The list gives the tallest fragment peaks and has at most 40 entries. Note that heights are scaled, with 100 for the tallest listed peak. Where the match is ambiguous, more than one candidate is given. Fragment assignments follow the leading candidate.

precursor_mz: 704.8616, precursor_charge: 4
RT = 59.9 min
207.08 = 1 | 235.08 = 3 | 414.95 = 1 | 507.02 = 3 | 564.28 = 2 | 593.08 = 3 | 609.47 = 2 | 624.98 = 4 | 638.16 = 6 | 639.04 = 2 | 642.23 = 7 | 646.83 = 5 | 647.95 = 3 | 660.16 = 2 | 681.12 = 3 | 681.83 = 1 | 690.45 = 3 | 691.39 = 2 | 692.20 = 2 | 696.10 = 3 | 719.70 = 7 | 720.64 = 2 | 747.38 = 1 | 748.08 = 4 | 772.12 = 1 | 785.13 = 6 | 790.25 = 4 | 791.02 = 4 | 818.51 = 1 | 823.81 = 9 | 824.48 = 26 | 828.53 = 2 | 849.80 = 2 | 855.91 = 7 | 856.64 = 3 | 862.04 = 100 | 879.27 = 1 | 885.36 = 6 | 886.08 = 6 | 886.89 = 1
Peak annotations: {"y21^3 or b21^3": 823.81, "y12^2": 719.70, "b11^2": 624.98, "y20^3": 790.25, "y9^2": 507.02, "b2": 235.08, "b12^2": 690.45, "y7": 828.53, "y15^3": 609.47}
Candidate: YALTQTVVDKEMYFDAIPERPTTK
Match confidence: 99%
Molecular formula: C127H198N30O40S | Calculated mass: 2815.4102 Da | Bond coverage: 7 of 23 | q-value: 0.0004 | Neutral mass: 2815.417 Da

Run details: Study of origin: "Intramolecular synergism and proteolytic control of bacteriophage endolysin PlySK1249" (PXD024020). Species listed for the study: Streptococcus agalactiae FSL S3-026 and Streptococcus dysgalactiae subsp. equisimilis SK1249. Protein digestion was performed with trypsin. Fragment masses are of low resolution, good to about 0.5 m/z.